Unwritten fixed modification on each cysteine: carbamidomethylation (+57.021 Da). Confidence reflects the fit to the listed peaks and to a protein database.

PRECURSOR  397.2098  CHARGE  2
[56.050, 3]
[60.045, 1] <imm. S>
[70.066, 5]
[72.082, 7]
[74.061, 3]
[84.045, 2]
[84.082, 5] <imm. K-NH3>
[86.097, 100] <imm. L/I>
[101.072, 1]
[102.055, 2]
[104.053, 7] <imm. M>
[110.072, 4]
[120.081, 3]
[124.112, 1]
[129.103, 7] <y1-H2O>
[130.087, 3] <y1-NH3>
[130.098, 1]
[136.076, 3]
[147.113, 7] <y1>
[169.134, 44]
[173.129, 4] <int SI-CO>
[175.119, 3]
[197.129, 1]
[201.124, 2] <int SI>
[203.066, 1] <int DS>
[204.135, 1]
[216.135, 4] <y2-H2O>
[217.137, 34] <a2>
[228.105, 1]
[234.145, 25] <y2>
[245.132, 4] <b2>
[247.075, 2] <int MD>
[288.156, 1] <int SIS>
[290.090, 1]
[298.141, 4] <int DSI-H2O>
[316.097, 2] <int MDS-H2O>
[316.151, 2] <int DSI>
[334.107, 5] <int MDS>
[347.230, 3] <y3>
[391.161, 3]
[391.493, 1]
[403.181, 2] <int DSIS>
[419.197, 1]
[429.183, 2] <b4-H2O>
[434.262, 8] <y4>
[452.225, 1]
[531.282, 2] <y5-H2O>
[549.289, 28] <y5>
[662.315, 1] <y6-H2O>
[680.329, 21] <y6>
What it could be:
1. LMDSISK: 99%
PTMs: none | Monoisotopic mass: 792.4051 Da | Backbone bonds with an ion: 6 of 6 | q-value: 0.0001 | Source protein: Sec translocon accessory complex subunit YajC (yajC, A0A6L9JMH1) | Observed mass: 792.405 Da | Residues whose order the peaks leave open: none

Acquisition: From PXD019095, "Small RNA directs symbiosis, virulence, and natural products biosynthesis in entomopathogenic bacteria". Sample: Photorhabdus laumondii. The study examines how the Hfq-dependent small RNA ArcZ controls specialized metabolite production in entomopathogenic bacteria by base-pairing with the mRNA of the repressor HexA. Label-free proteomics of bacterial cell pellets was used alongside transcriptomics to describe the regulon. The peptides come from proteins digested with trypsin. The mass spectrometer was Q Exactive.